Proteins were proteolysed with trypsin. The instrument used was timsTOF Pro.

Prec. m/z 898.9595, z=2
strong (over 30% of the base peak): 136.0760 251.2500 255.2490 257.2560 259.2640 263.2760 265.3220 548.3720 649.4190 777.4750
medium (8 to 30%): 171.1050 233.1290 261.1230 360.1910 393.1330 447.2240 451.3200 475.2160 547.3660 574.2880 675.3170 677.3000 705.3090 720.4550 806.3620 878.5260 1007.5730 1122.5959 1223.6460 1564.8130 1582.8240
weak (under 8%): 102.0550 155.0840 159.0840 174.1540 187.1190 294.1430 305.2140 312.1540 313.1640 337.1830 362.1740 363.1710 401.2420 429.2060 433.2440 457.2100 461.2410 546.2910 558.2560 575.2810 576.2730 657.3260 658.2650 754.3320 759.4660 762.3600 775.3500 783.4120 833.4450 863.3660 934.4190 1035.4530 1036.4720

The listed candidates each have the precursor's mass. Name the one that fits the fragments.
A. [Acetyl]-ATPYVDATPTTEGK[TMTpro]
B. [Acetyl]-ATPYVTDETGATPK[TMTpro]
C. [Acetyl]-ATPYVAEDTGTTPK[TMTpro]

B, namely [Acetyl]-ATPYVTDETGATPK[TMTpro]. Counting the matched b and y ions gives 6 for A, 13 for B and 8 for C.

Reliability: near certain
Ions assigned:
102.0550 → immonium E
136.0760 → immonium Y
294.1430 → b3-18
305.2140 → intact tag
312.1540 → b3
360.1910 → internal PYV
447.2240 → a4
451.3200 → y1
457.2100 → b4-18
461.2410 → internal TPYV
475.2160 → b4
546.2910 → a5
548.3720 → y2
574.2880 → b5
649.4190 → y3
657.3260 → b6-18
705.3090 → internal PYVTDE
720.4550 → y4
759.4660 → y5-18
777.4750 → y5
783.4120 → y12-17(2+)
833.4450 → y13-18(2+)
878.5260 → y6
1007.5730 → y7
1122.5959 → y8
1223.6460 → y9
1564.8130 → y12-18
1582.8240 → y12